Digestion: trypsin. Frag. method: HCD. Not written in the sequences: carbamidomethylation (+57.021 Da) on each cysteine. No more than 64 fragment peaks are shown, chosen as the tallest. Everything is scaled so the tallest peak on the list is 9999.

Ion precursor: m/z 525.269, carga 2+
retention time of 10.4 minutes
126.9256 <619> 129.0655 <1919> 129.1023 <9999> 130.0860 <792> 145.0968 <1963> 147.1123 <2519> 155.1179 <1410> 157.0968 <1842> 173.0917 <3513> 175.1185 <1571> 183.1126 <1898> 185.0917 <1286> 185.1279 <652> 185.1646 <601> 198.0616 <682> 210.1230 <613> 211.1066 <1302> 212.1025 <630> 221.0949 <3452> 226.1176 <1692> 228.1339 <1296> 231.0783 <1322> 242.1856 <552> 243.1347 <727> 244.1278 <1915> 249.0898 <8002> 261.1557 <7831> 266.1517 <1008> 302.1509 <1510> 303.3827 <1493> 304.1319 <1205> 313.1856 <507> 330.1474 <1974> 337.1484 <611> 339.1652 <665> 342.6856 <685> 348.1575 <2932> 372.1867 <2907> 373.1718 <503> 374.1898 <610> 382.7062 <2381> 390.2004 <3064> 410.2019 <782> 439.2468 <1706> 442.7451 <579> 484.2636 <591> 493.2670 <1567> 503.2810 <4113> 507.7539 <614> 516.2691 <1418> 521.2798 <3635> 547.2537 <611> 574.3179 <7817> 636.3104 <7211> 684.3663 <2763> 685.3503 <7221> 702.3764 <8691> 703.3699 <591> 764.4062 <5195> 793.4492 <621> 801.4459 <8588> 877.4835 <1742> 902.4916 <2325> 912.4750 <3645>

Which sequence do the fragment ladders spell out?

Neutral mass 1048.523 Da (precursor m/z 525.269, 2+).

y series, read from the C-terminus, starting from water plus a proton (19.018):
y1 147.1123: +128.0945 = K
y2 261.1557: +114.0434 = N
y3 390.2004: +129.0447 = E
y4 503.2810: +113.0806 = L/I
y5 574.3179: +71.0369 = A
y6 702.3764: +128.0585 = Q
y7 801.4459: +99.0695 = V
y8 902.4916: +101.0457 = T
How far from the last y ion to MH+? 147.04 = M(+15.99)

Start at 1.007 (a proton) and follow the b series from the N-terminus:
b2 249.0898: +248.0825 = perhaps M(+15.99) + T (order unknown)
b3 348.1575: +99.0677 = V
b5 547.2537: +199.0962 = perhaps A + Q (order unknown)

Matched peptide: M(+15.99)TVQALENK. Calculated mass: 1048.522 Da. Telling L from I takes more than these masses.

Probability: 99%
Peak assignments: 129.10 (y1-18); 130.09 (y1-17); 147.11 (y1); 185.09 (b2-64); 185.13 (int. AL); 221.09 (a2); 228.13 (int. VQ); 231.08 (b2-18); 243.13 (int. LE); 244.13 (y2-17); 249.09 (b2); 261.16 (y2); 313.19 (int. QAL); 330.15 (b3-18); 342.69 (y6-18^2); 348.16 (b3); 372.19 (y3-18); 373.17 (y3-17); 390.20 (y3); 442.75 (y8-18^2); 493.27 (precursor-64^2); 503.28 (y4); 547.25 (b5); 574.32 (y5); 684.37 (y6-18); 685.35 (y6-17); 702.38 (y6); 801.45 (y7); 902.49 (y8)